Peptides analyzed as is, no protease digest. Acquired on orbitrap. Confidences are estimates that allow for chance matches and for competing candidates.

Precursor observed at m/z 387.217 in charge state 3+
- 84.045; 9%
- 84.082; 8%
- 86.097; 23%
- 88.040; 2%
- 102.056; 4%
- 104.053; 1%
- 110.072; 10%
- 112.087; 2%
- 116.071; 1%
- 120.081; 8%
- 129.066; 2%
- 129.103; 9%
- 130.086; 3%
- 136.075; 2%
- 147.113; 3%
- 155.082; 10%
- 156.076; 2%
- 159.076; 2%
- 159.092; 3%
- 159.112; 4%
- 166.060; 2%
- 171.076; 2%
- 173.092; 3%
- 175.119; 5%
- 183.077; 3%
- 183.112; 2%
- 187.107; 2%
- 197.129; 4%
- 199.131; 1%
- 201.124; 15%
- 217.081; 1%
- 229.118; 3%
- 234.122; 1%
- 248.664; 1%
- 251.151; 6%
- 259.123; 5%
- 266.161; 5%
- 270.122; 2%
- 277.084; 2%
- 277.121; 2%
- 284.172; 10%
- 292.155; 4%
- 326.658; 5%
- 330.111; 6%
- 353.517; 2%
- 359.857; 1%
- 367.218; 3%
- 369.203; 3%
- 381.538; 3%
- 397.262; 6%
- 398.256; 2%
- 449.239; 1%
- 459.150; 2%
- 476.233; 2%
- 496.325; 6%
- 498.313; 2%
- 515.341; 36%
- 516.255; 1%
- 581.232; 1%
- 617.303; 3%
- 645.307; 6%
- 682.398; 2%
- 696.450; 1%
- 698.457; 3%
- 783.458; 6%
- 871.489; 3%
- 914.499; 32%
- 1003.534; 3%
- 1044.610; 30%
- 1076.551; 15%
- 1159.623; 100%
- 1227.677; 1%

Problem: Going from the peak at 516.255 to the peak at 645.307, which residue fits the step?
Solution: Between the peaks lies a gap of 129.052, matching glutamate (E), for which the residue mass is 129.043.

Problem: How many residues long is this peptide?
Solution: 9 amino acid residues.

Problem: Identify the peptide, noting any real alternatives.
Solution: DLMREIRAR
Estimated probability: 90%
Not ruled out: none

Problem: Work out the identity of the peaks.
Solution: 84.045 Imm-E-H2O; 86.097 Imm-L/I; 88.040 a1+; 102.056 Imm-E; 104.053 Imm-M; 112.087 Imm-R-NH3; 175.119 y1+; 201.124 a2+; 229.118 b2+; 381.538 p-NH3+++; 449.239 b7-NH3++; 498.313 y4-NH3+; 515.341 y4+; 516.255 b4+; 645.307 b5+; 783.458 y6-NH3+; 914.499 b7+; 1044.610 y8+

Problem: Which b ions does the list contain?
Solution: b2, b4, b5 and b7.

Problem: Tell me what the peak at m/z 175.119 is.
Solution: The signal at m/z 175.119 corresponds to y1+, namely the last residue (R), charge 1+.

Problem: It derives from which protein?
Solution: Ras-related protein Ral-A (RALA, P11233), residues 170 to 178.